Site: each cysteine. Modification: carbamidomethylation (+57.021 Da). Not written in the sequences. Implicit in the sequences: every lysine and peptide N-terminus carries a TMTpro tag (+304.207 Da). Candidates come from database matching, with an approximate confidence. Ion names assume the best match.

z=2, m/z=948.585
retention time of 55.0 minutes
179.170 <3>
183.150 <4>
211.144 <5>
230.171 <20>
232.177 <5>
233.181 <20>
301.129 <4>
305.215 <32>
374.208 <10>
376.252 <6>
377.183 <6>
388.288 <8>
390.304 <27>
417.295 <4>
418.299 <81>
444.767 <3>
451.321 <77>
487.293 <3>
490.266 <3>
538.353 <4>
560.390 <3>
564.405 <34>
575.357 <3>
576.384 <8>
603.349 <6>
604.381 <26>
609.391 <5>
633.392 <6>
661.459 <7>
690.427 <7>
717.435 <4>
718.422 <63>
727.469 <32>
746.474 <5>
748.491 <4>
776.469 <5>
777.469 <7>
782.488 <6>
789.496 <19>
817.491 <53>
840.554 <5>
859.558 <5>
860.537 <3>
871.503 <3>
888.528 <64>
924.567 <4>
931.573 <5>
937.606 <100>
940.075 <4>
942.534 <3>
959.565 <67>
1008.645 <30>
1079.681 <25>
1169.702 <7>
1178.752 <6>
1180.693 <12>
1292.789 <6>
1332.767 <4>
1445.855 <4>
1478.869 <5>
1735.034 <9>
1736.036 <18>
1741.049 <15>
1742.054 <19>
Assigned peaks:
451.321	y1
564.405	y2
727.469	y3
840.554	y4
937.606	y5
1008.645	y6
1079.681	y7
1178.752	y8
1292.789	y9
1478.869	y10
418.299	b1
604.381	b2
718.422	b3
817.491	b4
888.528	b5
959.565	b6
1169.702	b8
1332.767	b9
1445.855	b10
871.503	b5-NH3
942.534	b6-NH3
390.304	a1
576.384	a2
690.427	a3
789.496	a4
860.537	a5
931.573	a6
940.075	prec-NH3^2+
183.150	PL-CO internal
211.144	PL internal
301.129	WN internal
374.208	PLY internal
487.293	PLYL internal
305.215	intact tag
What it could be: {"LWNVAAPLYLK": 0.99}
Modifications: only the fixed ones | Intensity explained: 79% | Cleavages seen: 10 of 10 | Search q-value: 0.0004 | Protein match: Integrator complex subunit 4 (INTS4, Q96HW7)
Probably mixed in: ATVGILITTIASK, 2+, precursor 948.61. Ions: y2 538.353, y3 609.391, b4 633.392, b5 746.474, b6 859.558, y6 924.567

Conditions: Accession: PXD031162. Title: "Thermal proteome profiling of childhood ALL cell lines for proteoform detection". The sample derives from Homo sapiens. The protein sample was treated with trypsin for digestion. Acquired on Q Exactive HF with HCD.